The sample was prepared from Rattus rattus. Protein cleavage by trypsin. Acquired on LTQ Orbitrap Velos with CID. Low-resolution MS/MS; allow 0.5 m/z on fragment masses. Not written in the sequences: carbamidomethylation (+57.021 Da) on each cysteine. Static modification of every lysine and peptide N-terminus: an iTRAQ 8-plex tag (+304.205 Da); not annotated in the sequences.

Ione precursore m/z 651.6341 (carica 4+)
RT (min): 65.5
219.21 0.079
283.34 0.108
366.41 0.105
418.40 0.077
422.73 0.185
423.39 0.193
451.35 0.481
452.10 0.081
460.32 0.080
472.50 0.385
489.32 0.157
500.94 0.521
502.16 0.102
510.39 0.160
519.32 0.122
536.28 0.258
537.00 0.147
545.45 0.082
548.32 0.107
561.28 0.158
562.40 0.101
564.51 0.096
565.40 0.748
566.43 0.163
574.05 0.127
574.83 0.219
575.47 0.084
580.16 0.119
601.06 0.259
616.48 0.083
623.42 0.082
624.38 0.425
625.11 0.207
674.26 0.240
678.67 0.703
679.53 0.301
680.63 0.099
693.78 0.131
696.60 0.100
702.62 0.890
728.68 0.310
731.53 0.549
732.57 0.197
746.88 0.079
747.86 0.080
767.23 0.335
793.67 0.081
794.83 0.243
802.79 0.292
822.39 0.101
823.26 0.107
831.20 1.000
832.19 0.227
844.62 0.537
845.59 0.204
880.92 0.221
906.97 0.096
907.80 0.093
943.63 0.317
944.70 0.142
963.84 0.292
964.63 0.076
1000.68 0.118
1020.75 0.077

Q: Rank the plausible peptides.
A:
#1 VDLVIVGAEGVVENGGIINK, probability 0.99

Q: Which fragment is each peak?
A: 283.34: y2(2+); 451.35: y1; 472.50: b6(2+); 510.39: y7(2+); 519.32: b2; 565.40: y2; 566.43: y2+i; 574.83: y8(2+); 624.38: y9(2+); 674.26: y10(2+); 678.67: y3 or b11(2+); 702.62: y11(2+); 728.68: b12(2+); 731.53: b4; 732.57: b4+i; 767.23: y12(2+); 802.79: y13(2+); 831.20: y14(2+); 844.62: b5; 845.59: b5+i; 906.97: b16(2+); 943.63: b6; 944.70: b6+i; 963.84: b17(2+); 1000.68: b7

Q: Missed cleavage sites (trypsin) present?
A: None.

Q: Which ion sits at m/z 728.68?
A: The signal at m/z 728.68 corresponds to b12(2+), namely the first 12 residues (VDLVIVGAEGVV), charge 2+.